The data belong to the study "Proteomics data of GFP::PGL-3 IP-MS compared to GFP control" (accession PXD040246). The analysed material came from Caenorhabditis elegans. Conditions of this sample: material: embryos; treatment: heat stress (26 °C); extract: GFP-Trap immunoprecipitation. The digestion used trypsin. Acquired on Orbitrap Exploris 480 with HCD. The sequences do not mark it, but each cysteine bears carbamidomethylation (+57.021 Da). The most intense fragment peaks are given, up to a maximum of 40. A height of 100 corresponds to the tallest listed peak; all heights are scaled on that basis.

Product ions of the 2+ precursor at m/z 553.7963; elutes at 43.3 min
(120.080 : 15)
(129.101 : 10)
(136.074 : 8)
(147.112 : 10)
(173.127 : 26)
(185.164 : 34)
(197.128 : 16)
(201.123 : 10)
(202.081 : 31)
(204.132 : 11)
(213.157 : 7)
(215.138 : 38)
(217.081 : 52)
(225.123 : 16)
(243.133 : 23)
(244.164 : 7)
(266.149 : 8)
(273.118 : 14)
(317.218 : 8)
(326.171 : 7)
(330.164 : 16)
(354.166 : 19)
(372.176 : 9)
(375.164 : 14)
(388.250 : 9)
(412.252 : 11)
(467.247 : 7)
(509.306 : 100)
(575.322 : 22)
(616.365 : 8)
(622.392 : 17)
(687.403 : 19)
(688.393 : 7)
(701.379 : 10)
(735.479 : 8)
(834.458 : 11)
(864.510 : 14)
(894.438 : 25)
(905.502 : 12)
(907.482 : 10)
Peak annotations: 147.112 y1 | 204.132 y2 | 317.218 y3 | 388.250 y4 | 616.365 y6 | 687.403 y7 | 834.458 y8 | 905.502 y9 | 202.081 b2 | 273.118 b3 | 129.101 y1-18 | 120.080 imm(F)
What it could be: {"SNAFADLALGK": "99%"}
Mods: none; Elemental formula: C49H79N13O16; Matched intensity: 23%; Bond coverage: 8 of 10; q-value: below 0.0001; Protein match: Arf-GAP domain-containing protein (smap-1, O18181); Neutral mass: 1105.578 Da